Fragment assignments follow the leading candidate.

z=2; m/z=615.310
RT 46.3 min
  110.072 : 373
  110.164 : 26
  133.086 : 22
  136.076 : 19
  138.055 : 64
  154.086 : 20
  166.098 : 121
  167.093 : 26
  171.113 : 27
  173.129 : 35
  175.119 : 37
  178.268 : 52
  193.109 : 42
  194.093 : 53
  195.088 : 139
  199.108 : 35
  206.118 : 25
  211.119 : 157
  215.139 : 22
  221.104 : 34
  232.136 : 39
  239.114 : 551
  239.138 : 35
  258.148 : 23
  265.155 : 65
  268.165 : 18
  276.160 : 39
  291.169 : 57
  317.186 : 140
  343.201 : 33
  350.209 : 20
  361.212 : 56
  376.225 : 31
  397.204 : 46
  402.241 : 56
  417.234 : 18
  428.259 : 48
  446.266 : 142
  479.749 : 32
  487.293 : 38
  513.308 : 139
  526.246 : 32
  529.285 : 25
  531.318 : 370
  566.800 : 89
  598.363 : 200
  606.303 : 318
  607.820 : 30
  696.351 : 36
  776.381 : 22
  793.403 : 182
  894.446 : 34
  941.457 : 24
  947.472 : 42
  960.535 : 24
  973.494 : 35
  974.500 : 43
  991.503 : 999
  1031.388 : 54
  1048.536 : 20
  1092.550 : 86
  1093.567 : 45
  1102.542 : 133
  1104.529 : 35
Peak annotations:
175.119: y1 +R
526.246: y4 +YMG
696.351: y6 +GI
793.403: y7 +P
397.204: y7^2+
894.446: y8 +T
991.503: y9 +P
1092.550: y10 +T
239.114: b2 +HT
776.381: y7-NH3
973.494: y9-H2O
221.104: b2-H2O
211.119: a2
606.303: precursor-H2O^2+
171.113: int. GI
199.108: int. TP
268.165: int. PGI
110.072: imm. H
136.076: imm. Y
974.500: y9-H2O isotope
Candidate: HTPTPGIYMGR
Confidence: 99%
PTMs: none
Calculated monoisotopic mass: 1228.6023 Da
Explained intensity: 53%
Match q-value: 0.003
Precursor neutral mass: 1228.605 Da
Order not fixed by the main ion series: G6-I7, Y8-G10

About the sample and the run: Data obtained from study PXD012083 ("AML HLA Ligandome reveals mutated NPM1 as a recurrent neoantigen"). This one is from Homo sapiens. Conditions of this sample: clinical group: acute myeloid leukemia; extract: HLA-bound peptides (immunoprecipitation). Measurement was carried out with no protease digestion. The fragments were produced by HCD.